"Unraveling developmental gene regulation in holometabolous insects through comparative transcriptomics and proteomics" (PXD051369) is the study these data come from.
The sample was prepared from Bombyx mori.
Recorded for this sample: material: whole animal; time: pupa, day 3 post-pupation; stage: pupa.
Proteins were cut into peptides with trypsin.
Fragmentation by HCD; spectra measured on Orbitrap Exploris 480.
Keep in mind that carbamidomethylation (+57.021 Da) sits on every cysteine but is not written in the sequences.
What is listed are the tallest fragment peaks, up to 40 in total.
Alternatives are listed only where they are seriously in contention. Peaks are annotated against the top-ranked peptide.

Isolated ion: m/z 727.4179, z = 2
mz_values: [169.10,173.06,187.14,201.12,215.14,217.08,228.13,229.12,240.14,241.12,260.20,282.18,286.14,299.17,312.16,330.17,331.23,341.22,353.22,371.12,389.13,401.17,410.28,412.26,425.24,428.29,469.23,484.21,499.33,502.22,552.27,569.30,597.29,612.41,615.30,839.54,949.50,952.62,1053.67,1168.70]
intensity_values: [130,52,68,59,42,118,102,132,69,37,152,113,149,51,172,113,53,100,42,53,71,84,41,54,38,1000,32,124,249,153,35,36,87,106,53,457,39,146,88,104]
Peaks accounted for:
260.20 y2 +LK
331.23 y3 +A
428.29 y4 +P
499.33 y5 +A
612.41 y6 +L
839.54 y8 +IN
952.62 y9 +I
1053.67 y10 +T
1168.70 y11 +D
173.06 b2 +GD
286.14 b3 +I
401.17 b4 +D
502.22 b5 +T
615.30 b6 +I
410.28 y4-H2O
484.21 b5-H2O
597.29 b6-H2O
169.10 AP internal
187.14 TI-CO internal
201.12 DI-CO internal
215.14 TI internal
217.08 DT internal
228.13 IN internal
229.12 DI internal
240.14 APA internal
282.18 LAP internal
299.17 NLA internal
312.16 IDT-H2O internal
330.17 IDT internal
341.22 IIN internal
353.22 LAPA internal
412.26 INLA internal
Top hit: GDIDTIINLAPALK
Confidence: 0.99
Other candidates: none
PTMs: none
Calculated monoisotopic mass: 1452.8188 Da
Bonds covered: 10 of 13